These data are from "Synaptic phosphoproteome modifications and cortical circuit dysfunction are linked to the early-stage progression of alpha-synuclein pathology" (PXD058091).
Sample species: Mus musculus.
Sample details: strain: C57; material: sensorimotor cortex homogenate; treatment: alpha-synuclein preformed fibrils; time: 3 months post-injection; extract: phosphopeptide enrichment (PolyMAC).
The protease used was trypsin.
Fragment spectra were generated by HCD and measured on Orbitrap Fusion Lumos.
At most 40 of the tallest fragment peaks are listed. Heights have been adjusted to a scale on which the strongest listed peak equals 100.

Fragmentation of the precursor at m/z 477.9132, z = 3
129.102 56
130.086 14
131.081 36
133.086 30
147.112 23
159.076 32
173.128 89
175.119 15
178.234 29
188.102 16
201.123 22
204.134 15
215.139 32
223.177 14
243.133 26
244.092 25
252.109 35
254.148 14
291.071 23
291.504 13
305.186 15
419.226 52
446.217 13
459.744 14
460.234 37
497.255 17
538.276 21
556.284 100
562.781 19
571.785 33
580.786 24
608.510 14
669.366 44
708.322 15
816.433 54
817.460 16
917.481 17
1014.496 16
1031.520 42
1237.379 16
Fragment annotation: [(147.11, "y1 +K"), (204.13, "y2 +G"), (419.23, "y4 +NT"), (556.28, "y5 +H"), (669.37, "y6 +I"), (816.43, "y7 +F"), (917.48, "y8 +T"), (1031.52, "y9 +N"), (580.79, "y10^2 +E"), (159.08, "b2 +AS"), (129.10, "y1-H2O"), (130.09, "y1-NH3"), (538.28, "y5-H2O"), (1014.50, "y9-NH3"), (571.79, "y10-H2O^2"), (254.15, "b3-H2O"), (131.08, "a2"), (173.13, "int. SL-CO"), (201.12, "int. SL"), (215.14, "int. LE-CO"), (243.13, "int. LE"), (244.09, "int. EN"), (252.11, "int. HN")]
Rank 1: ASLENTFIHNTGK 99%
PTMs: none; Formula: C62H98N18O21; Calculated monoisotopic mass: 1430.7154 Da; Matched intensity: 72%; Bond coverage: 10 of 12; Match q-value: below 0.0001; Measured neutral mass: 1430.718 Da; Residues the ladder does not order: A1-S2, N10-T11